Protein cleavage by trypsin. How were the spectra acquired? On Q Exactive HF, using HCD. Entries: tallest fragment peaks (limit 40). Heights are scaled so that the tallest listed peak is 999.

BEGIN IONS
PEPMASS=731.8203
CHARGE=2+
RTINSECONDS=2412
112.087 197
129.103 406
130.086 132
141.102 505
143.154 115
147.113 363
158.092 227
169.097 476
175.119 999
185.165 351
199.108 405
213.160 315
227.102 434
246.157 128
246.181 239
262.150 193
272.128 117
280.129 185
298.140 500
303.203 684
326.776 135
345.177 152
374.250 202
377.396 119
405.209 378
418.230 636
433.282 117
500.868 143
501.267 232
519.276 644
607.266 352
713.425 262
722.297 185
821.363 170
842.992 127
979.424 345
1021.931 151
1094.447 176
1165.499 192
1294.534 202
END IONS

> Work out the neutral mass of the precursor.
Mass (neutral) 1461.626 Da, computed as (m/z − 1.00728) × 2.

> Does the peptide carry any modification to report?
Negative.

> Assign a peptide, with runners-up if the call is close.
APEADGTVDSDTER, probability 0.99

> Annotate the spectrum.
112.087 Imm-R-NH3, 141.102 a2, 158.092 y1-NH3, 169.097 b2, 175.119 y1, 199.108 int(PE-CO), 227.102 int(PE), 280.129 b3-H2O, 298.140 b3, 405.209 y3, 607.266 y5, 722.297 y6, 821.363 y7, 979.424 y9, 1094.447 y10, 1165.499 y11, 1294.534 y12

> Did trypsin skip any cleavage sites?
No site was missed.

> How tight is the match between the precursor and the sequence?
A theoretical m/z of 731.8182 puts the error at +2.8 ppm.